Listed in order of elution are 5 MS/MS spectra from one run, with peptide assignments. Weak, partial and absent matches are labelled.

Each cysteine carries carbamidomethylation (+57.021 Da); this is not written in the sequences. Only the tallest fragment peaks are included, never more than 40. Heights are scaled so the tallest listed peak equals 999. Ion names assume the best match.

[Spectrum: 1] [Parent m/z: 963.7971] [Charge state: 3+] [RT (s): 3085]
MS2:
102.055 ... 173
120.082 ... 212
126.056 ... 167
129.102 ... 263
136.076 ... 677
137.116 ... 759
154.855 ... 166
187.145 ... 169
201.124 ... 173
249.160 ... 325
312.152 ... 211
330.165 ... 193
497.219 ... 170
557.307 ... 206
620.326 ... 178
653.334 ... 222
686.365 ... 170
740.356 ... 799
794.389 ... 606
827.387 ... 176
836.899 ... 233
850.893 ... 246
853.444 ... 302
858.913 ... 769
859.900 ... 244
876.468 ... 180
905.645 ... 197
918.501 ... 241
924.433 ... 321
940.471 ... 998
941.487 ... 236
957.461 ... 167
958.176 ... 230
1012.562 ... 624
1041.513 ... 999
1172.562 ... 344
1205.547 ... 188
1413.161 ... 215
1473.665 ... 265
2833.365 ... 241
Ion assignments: 653.334 [y5]; 740.356 [y6]; 853.444 [y7]; 940.471 [y8]; 1041.513 [y9]; 1172.562 [y10]; 1473.665 [y13]; 201.124 [b2]; 330.165 [b3]; 1012.562 [b8]; 557.307 [b9++]; 794.389 [b14++]; 858.913 [b15++]; 924.433 [b16++]; 312.152 [b3-H2O]; 957.461 [p-H2O+++]; 102.055 [imm. E]; 136.076 [imm. Y]
Candidates: {"LSELLRYHTSQSGDEMTSLSEYVSR via the M+1 peak": "90%"}
Chemical formula: C122H194N34O45S | Theoretical neutral mass: 2887.3658 Da | Intensity explained: 61% | Species: Homo sapiens | Precursor neutral mass: 2888.369 Da (M+1 peak)

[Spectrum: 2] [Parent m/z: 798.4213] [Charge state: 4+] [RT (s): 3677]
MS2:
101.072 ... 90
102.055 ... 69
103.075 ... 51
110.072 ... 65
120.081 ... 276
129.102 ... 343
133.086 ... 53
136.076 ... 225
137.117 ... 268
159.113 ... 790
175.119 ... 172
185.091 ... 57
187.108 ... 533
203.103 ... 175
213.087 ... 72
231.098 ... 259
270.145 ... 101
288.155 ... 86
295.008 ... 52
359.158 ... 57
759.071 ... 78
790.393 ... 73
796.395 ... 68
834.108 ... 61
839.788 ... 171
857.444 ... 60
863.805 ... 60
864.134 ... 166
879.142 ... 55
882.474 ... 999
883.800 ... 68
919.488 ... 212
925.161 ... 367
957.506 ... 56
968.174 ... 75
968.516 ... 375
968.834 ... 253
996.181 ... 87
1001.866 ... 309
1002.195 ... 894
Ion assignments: 175.119 [y1]; 839.788 [y22+++]; 882.474 [y24+++]; 925.161 [y25+++]; 968.174 [y26+++]; 1001.866 [y27+++]; 187.108 [b2]; 288.155 [b3]; 270.145 [b3-H2O]; 159.113 [a2]; 203.103 [internal TE-CO]; 213.087 [internal TE-H2O]; 231.098 [internal TE]; 359.158 [internal TEQ]; 101.072 [imm. Q]; 102.055 [imm. E]; 136.076 [imm. Y]; 968.516 [y26+++ iso1]; 1002.195 [y27+++ iso1]
Candidates: {"SVTEQGAELSNEERNLLSVAYKNVVGARR via the M+1 peak": "80%"}
Precursor neutral mass: 3189.656 Da (M+1 peak)

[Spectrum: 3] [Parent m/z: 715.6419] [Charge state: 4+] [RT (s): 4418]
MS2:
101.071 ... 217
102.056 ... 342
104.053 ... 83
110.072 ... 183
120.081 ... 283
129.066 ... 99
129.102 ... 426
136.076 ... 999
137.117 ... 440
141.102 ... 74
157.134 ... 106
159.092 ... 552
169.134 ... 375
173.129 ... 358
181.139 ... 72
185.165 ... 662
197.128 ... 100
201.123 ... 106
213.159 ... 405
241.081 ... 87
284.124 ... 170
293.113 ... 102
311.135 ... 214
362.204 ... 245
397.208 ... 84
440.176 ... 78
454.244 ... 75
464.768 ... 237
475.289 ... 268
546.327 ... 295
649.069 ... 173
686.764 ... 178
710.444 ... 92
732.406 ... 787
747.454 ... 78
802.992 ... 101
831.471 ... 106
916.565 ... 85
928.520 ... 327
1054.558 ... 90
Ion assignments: 362.204 [y4]; 475.289 [y5]; 546.327 [y6]; 732.406 [y7]; 831.471 [y8]; 928.520 [y9]; 464.768 [y9++]; 213.159 [b2]; 129.102 [y1-H2O]; 185.165 [a2]; 169.134 [internal PV-CO]; 197.128 [internal PV]; 293.113 [internal YE]; 454.244 [internal PVWA]; 102.056 [imm. E]; 136.076 [imm. Y]; 159.092 [imm. W]
Candidates: {"VIADNVKDWSKVVLAYEPVWAIGTGK via the M+1 peak": "85%"}
Chemical formula: C134H208N32O37 | Theoretical neutral mass: 2857.5378 Da | Intensity explained: 65% | Species: Homo sapiens | Precursor neutral mass: 2858.538 Da (M+1 peak)

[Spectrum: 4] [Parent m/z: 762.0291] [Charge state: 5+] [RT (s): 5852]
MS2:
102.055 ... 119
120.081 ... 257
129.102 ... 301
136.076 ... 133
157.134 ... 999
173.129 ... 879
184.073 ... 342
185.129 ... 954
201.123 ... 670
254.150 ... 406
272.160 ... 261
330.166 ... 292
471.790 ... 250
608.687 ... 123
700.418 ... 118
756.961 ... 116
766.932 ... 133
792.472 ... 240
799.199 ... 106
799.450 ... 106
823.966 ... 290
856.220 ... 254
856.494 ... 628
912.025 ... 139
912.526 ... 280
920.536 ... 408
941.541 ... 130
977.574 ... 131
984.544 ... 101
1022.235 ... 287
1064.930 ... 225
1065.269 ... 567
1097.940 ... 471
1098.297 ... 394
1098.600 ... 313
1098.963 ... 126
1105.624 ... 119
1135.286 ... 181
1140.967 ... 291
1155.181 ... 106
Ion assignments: 471.790 [y8++]; 700.418 [y12++]; 756.961 [y13++]; 792.472 [y14++]; 920.536 [y16++]; 1105.624 [y19++]; 1064.930 [y28+++]; 1097.940 [y29+++]; 1140.967 [y30+++]; 185.129 [b2]; 272.160 [b3]; 129.102 [y1-H2O]; 912.025 [y16-NH3++]; 254.150 [b3-H2O]; 157.134 [a2]; 173.129 [internal SL-CO]; 201.123 [internal SL]; 330.166 [internal SLE]; 102.055 [imm. E]; 912.526 [y16-NH3++ iso1]; 1065.269 [y28+++ iso1]
Candidates: {"IASLEVENQSLRGVVQELQQAISKLEARLNVLEK via the M+1 peak": "70%", "IASLEVEN(+0.98)QSLRGVVQELQQAISKLEARLNVLEK": "10%", "IASLEVENQ(+0.98)SLRGVVQELQQAISKLEARLNVLEK": "5%"}
Species: Homo sapiens | Precursor neutral mass: 3805.109 Da (M+1 peak)

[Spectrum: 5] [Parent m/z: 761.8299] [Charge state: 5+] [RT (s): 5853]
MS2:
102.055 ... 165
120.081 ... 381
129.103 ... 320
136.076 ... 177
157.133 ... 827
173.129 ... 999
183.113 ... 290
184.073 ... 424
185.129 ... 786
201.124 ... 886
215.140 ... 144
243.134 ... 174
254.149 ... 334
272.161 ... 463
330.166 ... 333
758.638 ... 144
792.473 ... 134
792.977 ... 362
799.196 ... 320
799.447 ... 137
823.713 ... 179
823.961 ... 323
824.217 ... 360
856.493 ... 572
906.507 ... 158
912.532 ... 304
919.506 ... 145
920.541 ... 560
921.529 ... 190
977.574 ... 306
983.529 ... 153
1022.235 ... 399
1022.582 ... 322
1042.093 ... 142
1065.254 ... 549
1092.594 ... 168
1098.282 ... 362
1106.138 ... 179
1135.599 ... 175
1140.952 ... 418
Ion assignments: 792.473 [y14++]; 856.493 [y15++]; 920.541 [y16++]; 1140.952 [y30+++]; 185.129 [b2]; 272.161 [b3]; 983.529 [b18++]; 129.103 [y1-H2O]; 254.149 [b3-H2O]; 157.133 [a2]; 330.166 [internal SLE]; 102.055 [imm. E]
Candidates: {"IASLEVENQSLRGVVQELQQAISKLEARLNVLEK": "60%"}
Precursor neutral mass: 3804.113 Da

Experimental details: Sample from Homo sapiens. Experimental condition: strain: MCF-7; material: cell lysate; method: SILAC, Q Exactive; silac pair: MCF-7 vs MCF-7 control. Proteolytic enzyme: trypsin. MS/MS fragmentation: HCD.